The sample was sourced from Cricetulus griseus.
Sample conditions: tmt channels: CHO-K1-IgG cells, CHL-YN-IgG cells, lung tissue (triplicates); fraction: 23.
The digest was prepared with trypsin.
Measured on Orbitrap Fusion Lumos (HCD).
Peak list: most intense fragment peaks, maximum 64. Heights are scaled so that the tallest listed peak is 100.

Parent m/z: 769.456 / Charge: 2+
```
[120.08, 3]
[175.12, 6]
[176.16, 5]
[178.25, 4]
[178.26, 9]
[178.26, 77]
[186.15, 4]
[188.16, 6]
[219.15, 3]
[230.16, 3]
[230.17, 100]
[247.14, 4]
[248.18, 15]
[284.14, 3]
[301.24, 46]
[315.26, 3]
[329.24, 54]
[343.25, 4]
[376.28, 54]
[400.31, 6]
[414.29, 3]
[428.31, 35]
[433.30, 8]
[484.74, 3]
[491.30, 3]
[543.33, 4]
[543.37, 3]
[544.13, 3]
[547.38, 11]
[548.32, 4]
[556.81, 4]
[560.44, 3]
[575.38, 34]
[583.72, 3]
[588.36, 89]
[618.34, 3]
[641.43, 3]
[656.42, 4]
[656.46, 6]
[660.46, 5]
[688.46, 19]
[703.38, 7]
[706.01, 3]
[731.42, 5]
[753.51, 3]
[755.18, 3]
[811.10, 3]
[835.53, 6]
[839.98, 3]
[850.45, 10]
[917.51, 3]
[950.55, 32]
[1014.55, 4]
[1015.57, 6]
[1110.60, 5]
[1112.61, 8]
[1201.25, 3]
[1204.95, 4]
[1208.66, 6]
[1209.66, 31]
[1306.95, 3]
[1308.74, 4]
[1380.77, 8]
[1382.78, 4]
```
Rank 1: (tmt)-VVFIFDPDK(tmt)
Confidence in the match: 99%
Runners-up: n/a
Mods: a TMT 6/10/11-plex tag on the N-terminus and a TMT 6/10/11-plex tag on K9 | Matched intensity: 68% | Bond coverage: 8 of 8 | Neutral mass: 1536.897 Da | Residues whose order the peaks leave open: none
Peaks accounted for: [(376.28, "y(1)"), (491.30, "y(2)"), (588.36, "y(3)"), (703.38, "y(4)"), (850.45, "y(5)"), (1110.60, "y(7)"), (1209.66, "y(8)"), (329.24, "b(1)"), (428.31, "b(2)"), (575.38, "b(3)"), (688.46, "b(4)"), (835.53, "b(5)"), (950.55, "b(6)"), (301.24, "a(1)"), (400.31, "a(2)"), (547.38, "a(3)"), (660.46, "a(4)"), (219.15, "int(VF-CO)"), (247.14, "int(VF)"), (120.08, "immonium F"), (230.17, "whole tag")]